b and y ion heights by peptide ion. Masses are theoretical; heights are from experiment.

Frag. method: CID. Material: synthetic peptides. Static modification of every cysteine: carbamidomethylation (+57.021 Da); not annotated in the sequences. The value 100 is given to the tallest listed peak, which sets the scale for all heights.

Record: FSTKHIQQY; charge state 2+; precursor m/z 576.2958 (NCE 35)
182.081;11% <y1>
235.108;5% <b2>
301.158;2% <b5(2+)>
310.140;14% <y2>
336.155;2% <b3>
357.700;2% <b6(2+)>
408.722;1% <y6(2+)>
421.730;23% <b7(2+)>
438.198;7% <y3>
459.246;16% <y7(2+)>
464.250;7% <b4>
485.759;100% <b8(2+)>
502.762;17% <y8(2+)>
551.282;7% <y4>
601.309;3% <b5>
688.341;14% <y5>
714.393;31% <b6>
816.436;5% <y6>
842.452;46% <b7>
917.484;9% <y7>
970.510;11% <b8>
1004.516;1% <y8>

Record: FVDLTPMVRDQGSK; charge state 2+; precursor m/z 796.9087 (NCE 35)
247.144;2% <b2>
291.166;1% <y3>
362.171;12% <b3>
419.225;9% <y4>
460.735;1% <y8(2+)>
475.255;3% <b4>
509.261;13% <y9(2+)>
530.286;1% <b9(2+)>
534.252;2% <y5>
559.785;5% <y10(2+)>
576.303;7% <b5>
616.327;21% <y11(2+)>
673.840;19% <y12(2+)>
690.353;8% <y6>
723.375;3% <y13(2+)>
789.421;6% <y7>
920.462;3% <y8>
1017.515;100% <y9>
1059.566;2% <b9>
1118.562;20% <y10>
1174.593;23% <b10>
1231.646;3% <y11>
1302.651;3% <b11>
1346.673;6% <y12>
1359.673;2% <b12>
1446.705;3% <b13>

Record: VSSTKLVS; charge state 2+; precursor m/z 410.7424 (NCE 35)
187.108;38% <b2>
205.118;4% <y2>
308.687;83% <b6(2+)>
317.692;3% <y6(2+)>
318.202;1% <y3>
358.221;31% <b7(2+)>
361.208;8% <y7(2+)>
375.187;3% <b4>
446.297;4% <y4>
503.282;3% <b5>
547.345;8% <y5>
616.366;24% <b6>
634.377;100% <y6>
715.435;57% <b7>
721.409;21% <y7>

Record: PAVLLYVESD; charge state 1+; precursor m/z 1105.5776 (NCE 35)
381.250;8% <b4>
449.188;1% <y4>
494.334;28% <b5>
612.251;7% <y5>
657.397;88% <b6>
725.335;6% <y6>
756.465;77% <b7>
838.419;9% <y7>
885.508;100% <b8>
937.488;3% <y8>
972.540;69% <b9>

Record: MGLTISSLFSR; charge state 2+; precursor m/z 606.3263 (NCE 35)
175.119;1% <y1>
189.069;4% <b2>
262.151;9% <y2>
302.153;13% <b3>
403.201;15% <b4>
405.229;2% <y7(2+)>
409.219;23% <y3>
455.753;3% <y8(2+)>
512.295;13% <y9(2+)>
516.285;22% <b5>
522.303;13% <y4>
540.806;13% <y10(2+)>
690.349;4% <b7>
696.367;100% <y6>
803.433;5% <b8>
809.452;50% <y7>
910.499;34% <y8>
950.502;3% <b9>
1023.583;4% <y9>
1037.534;2% <b10>
1080.605;6% <y10>

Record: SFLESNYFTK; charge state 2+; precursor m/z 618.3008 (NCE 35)
235.108;51% <b2>
248.160;9% <y2>
336.671;1% <y5(2+)>
348.192;30% <b3>
380.187;2% <y6(2+)>
395.229;18% <y3>
444.709;7% <y7(2+)>
477.234;25% <b4>
501.251;55% <y8(2+)>
558.292;17% <y4>
564.266;16% <b5>
574.785;21% <y9(2+)>
672.335;19% <y5>
678.309;6% <b6>
759.367;87% <y6>
841.373;10% <b7>
888.410;82% <y7>
988.441;7% <b8>
1001.494;100% <y8>
1089.489;8% <b9>

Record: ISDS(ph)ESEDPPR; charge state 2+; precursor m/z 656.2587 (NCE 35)
201.123;1% <b2>
272.172;6% <y2>
307.151;2% <y5(2+)>
316.150;3% <b3>
350.667;7% <y6(2+)>
369.224;100% <y3>
415.188;1% <y7(2+)>
483.149;3% <b4>
484.251;8% <y4>
498.687;3% <y8(2+)>
556.201;6% <y9(2+)>
612.191;4% <b5>
613.294;6% <y5>
700.326;1% <y6>
828.266;6% <b7>
829.369;1% <y7>
943.293;54% <b8>
996.367;5% <y8>
1040.346;1% <b9>
1111.394;7% <y9>
1137.398;2% <b10>
1198.426;2% <y10>